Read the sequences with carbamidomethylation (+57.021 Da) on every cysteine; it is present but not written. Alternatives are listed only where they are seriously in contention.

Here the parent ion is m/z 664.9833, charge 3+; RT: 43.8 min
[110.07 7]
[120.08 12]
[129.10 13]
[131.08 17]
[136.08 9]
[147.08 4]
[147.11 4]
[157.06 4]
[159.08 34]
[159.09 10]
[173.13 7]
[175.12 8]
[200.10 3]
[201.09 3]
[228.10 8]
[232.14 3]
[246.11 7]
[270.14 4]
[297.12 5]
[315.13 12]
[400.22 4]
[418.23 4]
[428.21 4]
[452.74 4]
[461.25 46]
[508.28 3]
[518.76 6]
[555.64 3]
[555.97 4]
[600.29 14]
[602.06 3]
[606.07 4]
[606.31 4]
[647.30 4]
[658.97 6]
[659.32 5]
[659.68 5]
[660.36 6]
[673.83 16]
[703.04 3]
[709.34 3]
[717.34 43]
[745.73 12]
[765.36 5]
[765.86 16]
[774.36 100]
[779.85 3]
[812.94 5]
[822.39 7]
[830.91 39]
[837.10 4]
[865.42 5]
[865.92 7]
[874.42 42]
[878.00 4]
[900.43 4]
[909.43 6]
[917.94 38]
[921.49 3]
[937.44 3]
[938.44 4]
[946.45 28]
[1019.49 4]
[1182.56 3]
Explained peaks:
175.12 → y1 +R
232.14 → y2 +G
508.28 → y4 +YI
921.49 → y7 +QRE
461.25 → y7^2+
518.76 → y8^2+ +D
600.29 → y9^2+ +Y
673.83 → y10^2+ +F
717.34 → y11^2+ +S
774.36 → y12^2+ +N
830.91 → y13^2+ +L
874.42 → y14^2+ +S
917.94 → y15^2+ +S
946.45 → y16^2+ +G
159.08 → b2 +TG
246.11 → b3 +S
647.30 → b7
452.74 → y7-NH3^2+
1019.49 → y8-NH3
1182.56 → y9-NH3
765.36 → y12-H2O^2+
765.86 → y12-NH3^2+
822.39 → y13-NH3^2+
865.42 → y14-H2O^2+
865.92 → y14-NH3^2+
909.43 → y15-NH3^2+
937.44 → y16-H2O^2+
228.10 → b3-H2O
315.13 → b4-H2O
428.21 → b5-H2O
131.08 → a2
658.97 → precursor-H2O^3+
120.08 → Imm-F
136.08 → Imm-Y
Peptide: TGSSLNSFYDQREYIGR - 99%
Mass error: -2.8 ppm
Intensity explained: 79%
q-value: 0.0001
Protein: E3 SUMO-protein ligase RanBP2 (Ranbp2, Q9ERU9)
Residues: 585-601
Precursor neutral mass: 1991.928 Da
Residues the ladder does not order: Q11-E13, Y14-I15

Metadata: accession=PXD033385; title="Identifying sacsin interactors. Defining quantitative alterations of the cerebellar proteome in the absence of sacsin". Species in the dataset: Homo sapiens and Mus musculus. Conditions of this sample: strain: C57BL/6; material: cerebellum; genotype: wild type; extract: whole tissue lysate (8 M urea); method: Orbitrap Exploris 480. Digestion was done with trypsin. Tandem mass spectra were obtained by HCD.